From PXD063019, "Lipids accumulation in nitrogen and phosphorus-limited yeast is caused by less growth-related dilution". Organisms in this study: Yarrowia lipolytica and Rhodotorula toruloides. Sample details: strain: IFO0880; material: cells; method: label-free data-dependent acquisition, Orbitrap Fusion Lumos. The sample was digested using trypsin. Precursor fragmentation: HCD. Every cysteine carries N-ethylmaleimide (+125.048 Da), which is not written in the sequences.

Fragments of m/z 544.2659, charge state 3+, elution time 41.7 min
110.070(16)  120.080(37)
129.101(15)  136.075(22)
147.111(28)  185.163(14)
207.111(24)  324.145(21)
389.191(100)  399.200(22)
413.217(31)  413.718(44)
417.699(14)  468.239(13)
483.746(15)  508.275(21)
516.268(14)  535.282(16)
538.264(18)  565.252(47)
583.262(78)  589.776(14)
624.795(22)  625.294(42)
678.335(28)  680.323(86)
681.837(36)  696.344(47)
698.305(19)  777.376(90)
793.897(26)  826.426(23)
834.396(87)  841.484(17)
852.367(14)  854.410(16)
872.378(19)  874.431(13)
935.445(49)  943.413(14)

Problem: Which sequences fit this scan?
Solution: HWTGTITGPPDSAYK [confident]

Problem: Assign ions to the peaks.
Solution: y1 at 147.111; y4 at 468.239; y6 at 680.323; y7 at 777.376; y7^2+ at 389.191; y8 at 834.396; y8^2+ at 417.699; y9 at 935.445; b2 at 324.145; b5 at 583.262; b6 at 696.344; b7^2+ at 399.200; b8 at 854.410; y1-H2O at 129.101; b5-H2O at 565.252; b6-H2O at 678.335; prec-H2O^3+ at 538.264; imm(H) at 110.070; imm(Y) at 136.075